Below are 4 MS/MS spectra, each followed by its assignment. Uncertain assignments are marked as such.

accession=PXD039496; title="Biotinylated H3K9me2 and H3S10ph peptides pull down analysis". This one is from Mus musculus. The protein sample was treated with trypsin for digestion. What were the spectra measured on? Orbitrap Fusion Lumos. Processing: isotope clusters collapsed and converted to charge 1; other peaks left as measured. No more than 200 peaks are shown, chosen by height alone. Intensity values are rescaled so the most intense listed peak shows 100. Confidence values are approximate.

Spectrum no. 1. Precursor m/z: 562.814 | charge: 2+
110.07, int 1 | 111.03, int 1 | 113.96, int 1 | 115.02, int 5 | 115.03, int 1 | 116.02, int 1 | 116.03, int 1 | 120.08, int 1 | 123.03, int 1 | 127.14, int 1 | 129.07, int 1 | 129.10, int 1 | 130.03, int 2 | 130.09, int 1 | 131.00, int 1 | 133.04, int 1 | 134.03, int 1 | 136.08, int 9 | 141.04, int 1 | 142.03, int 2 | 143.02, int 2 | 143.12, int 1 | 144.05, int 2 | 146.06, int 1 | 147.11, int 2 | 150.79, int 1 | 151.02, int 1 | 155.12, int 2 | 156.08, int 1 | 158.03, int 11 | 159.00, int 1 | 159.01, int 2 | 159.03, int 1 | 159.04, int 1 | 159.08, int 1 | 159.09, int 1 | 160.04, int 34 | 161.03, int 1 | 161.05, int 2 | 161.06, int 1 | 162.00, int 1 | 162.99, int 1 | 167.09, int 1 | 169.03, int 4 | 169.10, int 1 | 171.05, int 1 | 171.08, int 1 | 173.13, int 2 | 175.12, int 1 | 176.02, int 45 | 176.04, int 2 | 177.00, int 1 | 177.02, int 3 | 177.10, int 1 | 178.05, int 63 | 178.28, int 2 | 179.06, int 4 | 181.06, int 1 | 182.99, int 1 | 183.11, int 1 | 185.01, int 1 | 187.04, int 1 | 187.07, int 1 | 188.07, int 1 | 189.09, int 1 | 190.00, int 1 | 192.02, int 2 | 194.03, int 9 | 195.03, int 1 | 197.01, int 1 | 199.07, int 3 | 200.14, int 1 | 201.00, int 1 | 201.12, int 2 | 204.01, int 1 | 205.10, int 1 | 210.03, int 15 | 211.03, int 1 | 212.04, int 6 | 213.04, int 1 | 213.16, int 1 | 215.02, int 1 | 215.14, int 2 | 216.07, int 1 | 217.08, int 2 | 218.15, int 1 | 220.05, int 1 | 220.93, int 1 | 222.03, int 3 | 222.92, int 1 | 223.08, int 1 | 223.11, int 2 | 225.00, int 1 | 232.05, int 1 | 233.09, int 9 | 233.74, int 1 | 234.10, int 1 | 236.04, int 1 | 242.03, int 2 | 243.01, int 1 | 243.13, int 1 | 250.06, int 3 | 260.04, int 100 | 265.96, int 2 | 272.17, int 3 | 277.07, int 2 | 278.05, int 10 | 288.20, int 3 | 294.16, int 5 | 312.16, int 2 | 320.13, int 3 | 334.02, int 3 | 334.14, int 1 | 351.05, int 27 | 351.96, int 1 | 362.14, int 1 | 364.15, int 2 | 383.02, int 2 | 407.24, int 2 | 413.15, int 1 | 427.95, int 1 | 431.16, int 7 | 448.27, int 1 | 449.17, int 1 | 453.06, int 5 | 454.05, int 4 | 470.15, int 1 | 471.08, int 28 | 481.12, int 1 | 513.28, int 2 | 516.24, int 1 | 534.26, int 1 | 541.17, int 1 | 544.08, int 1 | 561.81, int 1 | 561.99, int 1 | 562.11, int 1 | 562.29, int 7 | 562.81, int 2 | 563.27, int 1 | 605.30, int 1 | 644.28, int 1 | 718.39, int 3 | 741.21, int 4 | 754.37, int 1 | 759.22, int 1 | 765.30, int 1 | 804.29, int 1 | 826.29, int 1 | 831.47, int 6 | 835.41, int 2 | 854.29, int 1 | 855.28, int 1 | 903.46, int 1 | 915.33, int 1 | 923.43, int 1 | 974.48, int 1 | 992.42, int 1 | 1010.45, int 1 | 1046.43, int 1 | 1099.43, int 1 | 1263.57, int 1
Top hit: VH(+57.02)IIFGEPR (prob. 35%)
Fragment matches: 110.07 [immonium H] | 120.08 [immonium F] | 175.12 [y1] | 272.17 [y2] | 294.16 [b2] | 407.24 [b3] | 513.28 [y8^2] | 562.81 [precursor^2] | 605.30 [y5] | 718.39 [y6] | 831.47 [y7]

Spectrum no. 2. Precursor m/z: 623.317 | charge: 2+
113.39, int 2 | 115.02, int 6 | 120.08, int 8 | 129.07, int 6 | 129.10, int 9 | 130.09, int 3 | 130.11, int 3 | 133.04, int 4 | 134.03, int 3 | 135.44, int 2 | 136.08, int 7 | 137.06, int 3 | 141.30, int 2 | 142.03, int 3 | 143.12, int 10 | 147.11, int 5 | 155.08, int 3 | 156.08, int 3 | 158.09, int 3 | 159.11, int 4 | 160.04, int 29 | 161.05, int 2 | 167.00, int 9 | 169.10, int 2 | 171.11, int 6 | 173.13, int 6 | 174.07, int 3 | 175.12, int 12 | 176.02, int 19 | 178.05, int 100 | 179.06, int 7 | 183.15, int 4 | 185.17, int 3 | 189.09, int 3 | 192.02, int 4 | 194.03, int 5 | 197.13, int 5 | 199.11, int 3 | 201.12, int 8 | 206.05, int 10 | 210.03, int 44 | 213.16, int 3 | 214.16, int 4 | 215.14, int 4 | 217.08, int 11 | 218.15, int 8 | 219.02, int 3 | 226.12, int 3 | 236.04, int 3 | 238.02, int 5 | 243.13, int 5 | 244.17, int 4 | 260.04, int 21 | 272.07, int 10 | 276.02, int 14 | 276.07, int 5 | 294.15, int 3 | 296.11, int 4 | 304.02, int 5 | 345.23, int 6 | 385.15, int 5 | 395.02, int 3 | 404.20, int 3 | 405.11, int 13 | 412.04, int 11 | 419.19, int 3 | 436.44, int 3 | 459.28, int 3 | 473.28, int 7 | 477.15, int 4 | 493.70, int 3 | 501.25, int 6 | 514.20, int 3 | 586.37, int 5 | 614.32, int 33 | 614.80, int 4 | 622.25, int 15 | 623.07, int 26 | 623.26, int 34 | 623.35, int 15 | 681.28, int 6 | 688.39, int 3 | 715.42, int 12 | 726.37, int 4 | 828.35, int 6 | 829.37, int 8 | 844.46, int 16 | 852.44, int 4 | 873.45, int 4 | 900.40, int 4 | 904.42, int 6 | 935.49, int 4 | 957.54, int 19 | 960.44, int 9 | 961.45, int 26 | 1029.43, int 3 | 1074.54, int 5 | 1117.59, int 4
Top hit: QC(+57.02)LEELQGIR (prob. 99%)
PTMs: carbamidomethylation on C2 | Molecular formula: C51H88N16O18S
Fragment matches: 133.04 [immonium C(cam)] | 158.09 [y1-17] | 175.12 [y1] | 272.07 [b2-17] | 345.23 [y3] | 385.15 [b3-17] | 473.28 [y4] | 514.20 [b4-17] | 586.37 [y5] | 614.32 [precursor-18^2] | 614.80 [precursor-17^2] | 715.42 [y6] | 844.46 [y7] | 957.54 [y8] | 1117.59 [y9]

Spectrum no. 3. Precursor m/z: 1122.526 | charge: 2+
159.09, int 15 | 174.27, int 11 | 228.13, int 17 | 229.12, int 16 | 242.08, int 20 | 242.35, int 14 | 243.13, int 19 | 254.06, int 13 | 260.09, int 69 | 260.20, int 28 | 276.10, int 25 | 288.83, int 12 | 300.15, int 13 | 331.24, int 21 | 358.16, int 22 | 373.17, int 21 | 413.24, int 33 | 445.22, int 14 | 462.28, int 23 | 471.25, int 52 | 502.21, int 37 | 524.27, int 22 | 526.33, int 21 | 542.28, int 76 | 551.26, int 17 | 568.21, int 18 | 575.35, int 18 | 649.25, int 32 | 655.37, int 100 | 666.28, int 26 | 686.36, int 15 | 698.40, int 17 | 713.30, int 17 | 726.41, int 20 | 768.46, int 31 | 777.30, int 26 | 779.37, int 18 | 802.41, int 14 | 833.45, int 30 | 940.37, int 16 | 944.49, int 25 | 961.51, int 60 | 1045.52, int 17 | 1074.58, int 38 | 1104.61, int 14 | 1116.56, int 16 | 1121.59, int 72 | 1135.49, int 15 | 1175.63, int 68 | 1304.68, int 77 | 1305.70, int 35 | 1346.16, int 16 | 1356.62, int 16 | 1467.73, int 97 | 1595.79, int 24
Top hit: (+57.02)-SDLEM(+15.99)QYETLQEELMALK (prob. 75%)
Fragment matches: 229.12 [DL internal] | 242.08 [b2-18] | 243.13 [LE internal] | 260.09 [b2] | 260.20 [y2] | 276.10 [M(+15.99)Q internal] | 331.24 [y3] | 358.16 [DLE internal] | 373.17 [b3] | 462.28 [y4] | 502.21 [b4] | 568.21 [EM(+15.99)QY internal] | 575.35 [y5] | 649.25 [b5] | 777.30 [b6] | 833.45 [y7] | 940.37 [b7] | 944.49 [y8-17] | 961.51 [y8] | 1074.58 [y9] | 1175.63 [y10] | 1304.68 [y11] | 1467.73 [y12] | 1595.79 [y13]

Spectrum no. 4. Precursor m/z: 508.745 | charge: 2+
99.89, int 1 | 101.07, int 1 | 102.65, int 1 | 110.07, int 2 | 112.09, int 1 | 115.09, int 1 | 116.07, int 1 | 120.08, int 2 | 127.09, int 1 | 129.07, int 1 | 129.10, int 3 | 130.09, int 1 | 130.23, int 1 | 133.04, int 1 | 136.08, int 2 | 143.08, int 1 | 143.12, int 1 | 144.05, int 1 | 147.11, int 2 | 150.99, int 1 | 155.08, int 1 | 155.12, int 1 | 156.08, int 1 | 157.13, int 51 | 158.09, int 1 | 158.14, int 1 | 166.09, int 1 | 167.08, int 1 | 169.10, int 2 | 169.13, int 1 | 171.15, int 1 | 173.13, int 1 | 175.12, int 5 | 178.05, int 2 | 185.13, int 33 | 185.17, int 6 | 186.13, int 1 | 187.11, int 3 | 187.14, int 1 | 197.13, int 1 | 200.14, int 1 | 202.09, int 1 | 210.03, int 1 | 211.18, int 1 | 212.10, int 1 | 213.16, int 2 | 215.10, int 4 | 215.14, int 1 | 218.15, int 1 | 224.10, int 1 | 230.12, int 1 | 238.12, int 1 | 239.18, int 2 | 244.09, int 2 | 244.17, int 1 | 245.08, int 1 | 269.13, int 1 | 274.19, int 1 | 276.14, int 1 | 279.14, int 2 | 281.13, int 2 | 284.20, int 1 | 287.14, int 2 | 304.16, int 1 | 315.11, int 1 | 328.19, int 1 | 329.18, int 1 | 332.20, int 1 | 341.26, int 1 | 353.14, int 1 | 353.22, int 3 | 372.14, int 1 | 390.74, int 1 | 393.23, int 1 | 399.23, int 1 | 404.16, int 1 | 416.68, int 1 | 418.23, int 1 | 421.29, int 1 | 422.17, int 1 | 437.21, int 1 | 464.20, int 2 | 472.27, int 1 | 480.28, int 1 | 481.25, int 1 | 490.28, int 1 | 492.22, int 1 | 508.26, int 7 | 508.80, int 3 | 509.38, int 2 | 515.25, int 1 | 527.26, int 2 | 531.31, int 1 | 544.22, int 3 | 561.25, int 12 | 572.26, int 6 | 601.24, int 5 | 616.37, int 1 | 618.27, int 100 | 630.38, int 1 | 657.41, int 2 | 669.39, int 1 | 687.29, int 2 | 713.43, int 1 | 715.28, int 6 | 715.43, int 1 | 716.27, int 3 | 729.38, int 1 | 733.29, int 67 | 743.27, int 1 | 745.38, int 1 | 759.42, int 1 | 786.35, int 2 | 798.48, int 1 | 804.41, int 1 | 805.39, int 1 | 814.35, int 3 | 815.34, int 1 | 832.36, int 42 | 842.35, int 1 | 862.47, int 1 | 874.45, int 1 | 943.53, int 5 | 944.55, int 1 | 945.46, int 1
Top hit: ALVDGPC(+57.02)T(+27.99)R (prob. 90%)
PTMs: carbamidomethylation on C7 and formylation on T8 | Molecular formula: C41H69N13O15S
Fragment matches: 112.09 [immonium R-17] | 127.09 [GP-28 internal] | 133.04 [immonium C(cam)] | 155.08 [GP internal] | 157.13 [a2] | 158.09 [y1-17] | 158.14 [a2 13C] | 175.12 [y1] | 185.13 [b2] | 185.17 [LV-28 internal] | 186.13 [b2 13C] | 187.11 [VD-28 internal] | 213.16 [LV internal] | 215.10 [VD internal] | 281.13 [y4^2] | 284.20 [b3] | 304.16 [y2] | 315.11 [GPC(+57.02) internal] | 328.19 [LVD internal] | 399.23 [b4] | 416.68 [y7^2] | 464.20 [y3] | 544.22 [y4-17] | 561.25 [y4] | 601.24 [y5-17] | 618.27 [y5] | 715.28 [y6-18] | 716.27 [y6-17] | 733.29 [y6] | 814.35 [y7-18] | 815.34 [y7-17] | 832.36 [y7]